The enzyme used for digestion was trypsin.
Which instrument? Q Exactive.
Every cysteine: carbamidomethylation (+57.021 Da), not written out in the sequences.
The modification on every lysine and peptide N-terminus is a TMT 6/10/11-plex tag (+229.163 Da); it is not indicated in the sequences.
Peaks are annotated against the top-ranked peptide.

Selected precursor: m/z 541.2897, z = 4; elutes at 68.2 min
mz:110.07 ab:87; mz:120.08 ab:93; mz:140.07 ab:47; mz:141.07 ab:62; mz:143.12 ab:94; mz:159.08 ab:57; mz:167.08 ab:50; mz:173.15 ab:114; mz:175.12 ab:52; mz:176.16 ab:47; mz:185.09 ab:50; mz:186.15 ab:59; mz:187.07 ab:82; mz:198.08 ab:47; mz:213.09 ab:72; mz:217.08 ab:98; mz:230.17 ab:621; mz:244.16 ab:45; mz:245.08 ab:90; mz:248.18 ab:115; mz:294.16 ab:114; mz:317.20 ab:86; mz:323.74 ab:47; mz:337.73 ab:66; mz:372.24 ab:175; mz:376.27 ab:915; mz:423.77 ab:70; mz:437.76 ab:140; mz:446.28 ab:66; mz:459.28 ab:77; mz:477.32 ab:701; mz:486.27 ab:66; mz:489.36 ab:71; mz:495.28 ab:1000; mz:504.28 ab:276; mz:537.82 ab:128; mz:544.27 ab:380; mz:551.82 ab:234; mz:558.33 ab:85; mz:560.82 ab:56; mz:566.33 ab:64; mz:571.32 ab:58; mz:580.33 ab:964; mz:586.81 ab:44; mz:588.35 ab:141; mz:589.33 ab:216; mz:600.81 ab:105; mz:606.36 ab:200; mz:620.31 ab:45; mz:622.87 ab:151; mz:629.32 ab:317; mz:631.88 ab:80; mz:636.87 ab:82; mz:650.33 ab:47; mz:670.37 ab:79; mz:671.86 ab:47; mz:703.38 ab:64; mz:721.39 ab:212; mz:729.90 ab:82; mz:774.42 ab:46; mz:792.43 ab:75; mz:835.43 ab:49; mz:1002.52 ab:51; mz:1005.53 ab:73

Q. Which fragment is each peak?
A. y1 = 376.27 | y2 = 477.32 | y3 = 606.36 | y4 = 721.39 | y5 = 792.43 | b1 = 317.20 | b2 2+ = 337.73 | b5 2+ = 544.27 | b6 2+ = 600.81 | b7 2+ = 629.32 | y3-H2O = 588.35 | y4-H2O = 703.38 | y5-H2O = 774.42 | b3-H3PO4 2+ = 372.24 | b4-H3PO4 2+ = 437.76 | b5-H3PO4 2+ = 495.28 | b6-H3PO4 2+ = 551.82 | b7-H3PO4 2+ = 580.33 | b7-H2O 2+ = 620.31 | b8-H3PO4 2+ = 636.87 | b10-H3PO4 2+ = 729.90 | AD-CO internal = 159.08 | AD internal = 187.07 | DE-CO internal = 217.08 | DE internal = 245.08 | whole tag = 230.17

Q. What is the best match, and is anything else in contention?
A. SKS[Phospho]MDLGIADETK
Certainty: fairly confident, 95%

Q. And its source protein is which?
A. Partitioning defective 3 homolog (PARD3, Q8TEW0), residues 850 to 862.

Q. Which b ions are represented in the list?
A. b1, b2, b5, b6 and b7.

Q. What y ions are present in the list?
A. y1, y2, y3, y4 and y5.